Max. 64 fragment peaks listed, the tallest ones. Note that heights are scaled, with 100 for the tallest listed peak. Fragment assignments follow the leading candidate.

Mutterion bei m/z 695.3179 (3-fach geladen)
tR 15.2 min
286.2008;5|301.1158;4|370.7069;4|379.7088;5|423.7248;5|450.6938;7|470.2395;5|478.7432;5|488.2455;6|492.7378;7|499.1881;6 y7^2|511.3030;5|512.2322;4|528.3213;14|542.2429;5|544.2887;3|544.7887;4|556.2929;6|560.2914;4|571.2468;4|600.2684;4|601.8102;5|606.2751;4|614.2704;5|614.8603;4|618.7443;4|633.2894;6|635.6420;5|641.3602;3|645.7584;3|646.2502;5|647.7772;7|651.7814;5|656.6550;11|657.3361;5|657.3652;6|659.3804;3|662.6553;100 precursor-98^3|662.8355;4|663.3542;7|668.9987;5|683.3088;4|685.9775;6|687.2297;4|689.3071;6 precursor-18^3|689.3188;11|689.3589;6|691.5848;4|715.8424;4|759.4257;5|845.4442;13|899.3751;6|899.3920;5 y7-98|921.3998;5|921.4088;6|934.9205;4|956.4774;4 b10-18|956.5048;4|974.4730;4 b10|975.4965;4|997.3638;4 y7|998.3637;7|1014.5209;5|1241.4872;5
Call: VTSLDLSGNSLY[+79.9663]S[+79.9663]GLLER
Match confidence: 60%
Neutral mass: 2082.932 Da

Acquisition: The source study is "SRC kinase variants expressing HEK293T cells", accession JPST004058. Organism of origin: Homo sapiens. Lysate digested with EasyPep Mini kit; phosphopeptides enriched with High-Select TiO2 kit; LC-MS/MS. Sample details: strain: HEK293T; material: cell lysate; extract: TiO2 phosphopeptide enrichment. The proteins were cleaved with trypsin.